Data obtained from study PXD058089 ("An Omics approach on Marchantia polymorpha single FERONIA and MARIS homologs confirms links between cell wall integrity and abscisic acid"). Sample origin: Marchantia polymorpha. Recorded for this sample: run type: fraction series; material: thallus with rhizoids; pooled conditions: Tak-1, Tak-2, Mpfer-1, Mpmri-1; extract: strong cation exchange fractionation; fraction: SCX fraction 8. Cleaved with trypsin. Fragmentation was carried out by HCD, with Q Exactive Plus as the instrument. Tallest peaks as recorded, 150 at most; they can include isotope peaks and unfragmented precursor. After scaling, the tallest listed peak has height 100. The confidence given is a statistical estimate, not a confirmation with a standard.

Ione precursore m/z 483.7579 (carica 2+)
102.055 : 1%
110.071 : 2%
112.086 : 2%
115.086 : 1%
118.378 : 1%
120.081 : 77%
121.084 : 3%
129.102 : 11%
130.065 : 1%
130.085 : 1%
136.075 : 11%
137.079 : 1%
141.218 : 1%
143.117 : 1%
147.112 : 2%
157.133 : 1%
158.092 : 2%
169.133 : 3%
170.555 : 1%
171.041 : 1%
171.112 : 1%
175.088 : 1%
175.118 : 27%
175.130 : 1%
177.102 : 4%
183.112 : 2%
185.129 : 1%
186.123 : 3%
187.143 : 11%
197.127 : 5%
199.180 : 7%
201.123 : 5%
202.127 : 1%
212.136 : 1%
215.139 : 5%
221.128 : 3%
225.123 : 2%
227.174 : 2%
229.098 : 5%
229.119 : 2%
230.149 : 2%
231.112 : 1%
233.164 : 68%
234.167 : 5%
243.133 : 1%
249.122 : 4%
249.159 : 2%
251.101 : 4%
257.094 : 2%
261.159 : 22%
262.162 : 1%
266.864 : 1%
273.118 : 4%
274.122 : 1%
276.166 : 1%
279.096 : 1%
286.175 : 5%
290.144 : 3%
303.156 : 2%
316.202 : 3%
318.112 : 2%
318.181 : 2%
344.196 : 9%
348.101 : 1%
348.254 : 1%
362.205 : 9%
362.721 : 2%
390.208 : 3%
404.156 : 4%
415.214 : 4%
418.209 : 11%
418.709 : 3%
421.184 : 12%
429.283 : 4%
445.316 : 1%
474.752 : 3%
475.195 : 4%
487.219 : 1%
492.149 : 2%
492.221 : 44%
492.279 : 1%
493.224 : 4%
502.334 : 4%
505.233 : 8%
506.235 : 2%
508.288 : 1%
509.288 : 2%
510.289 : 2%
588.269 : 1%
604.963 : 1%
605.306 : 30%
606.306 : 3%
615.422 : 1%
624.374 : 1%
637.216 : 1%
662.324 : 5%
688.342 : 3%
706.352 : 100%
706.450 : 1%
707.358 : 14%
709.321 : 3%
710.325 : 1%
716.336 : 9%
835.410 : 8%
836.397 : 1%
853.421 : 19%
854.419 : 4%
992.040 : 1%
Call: LFTLAMDR, probability 99%
Calculated mass: 965.5004 Da | Precursor mass error: +0.8 ppm | Matched intensity: 77% | Bond coverage: 7 of 7 | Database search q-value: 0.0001 | Species: Marchantia polymorpha
Labelled peaks: y1 (175.12), y2 (290.14), y3 (421.18), y4 (492.22), y5 (605.31), y5^2 (303.16), y6 (706.35), y7 (853.42), b2 (261.16), b3 (362.21), y1-NH3 (158.09), y2-NH3 (273.12), y3-NH3 (404.16), y4-NH3 (475.20), y6-H2O (688.34), y7-H2O (835.41), y7-NH3 (836.40), y7-H2O^2 (418.21), b3-H2O (344.20), a2 (233.16), precursor-H2O^2 (474.75), int LA-CO (157.13), int LA (185.13), int TL-CO (187.14), int TL-H2O (197.13), int TL (215.14), int FT-CO (221.13), int FT-H2O (231.11), int FT (249.12), int TLA (286.18), int AMD (318.11), R-NH3 immonium (112.09), F immonium (120.08), F immonium M+1 (121.08), a2 M+1 (234.17), b2 M+1 (262.16), y2-NH3 M+1 (274.12), y7-H2O^2 M+1 (418.71), y4 M+1 (493.22), y5 M+1 (606.31), y6 M+1 (707.36), y7 M+1 (854.42)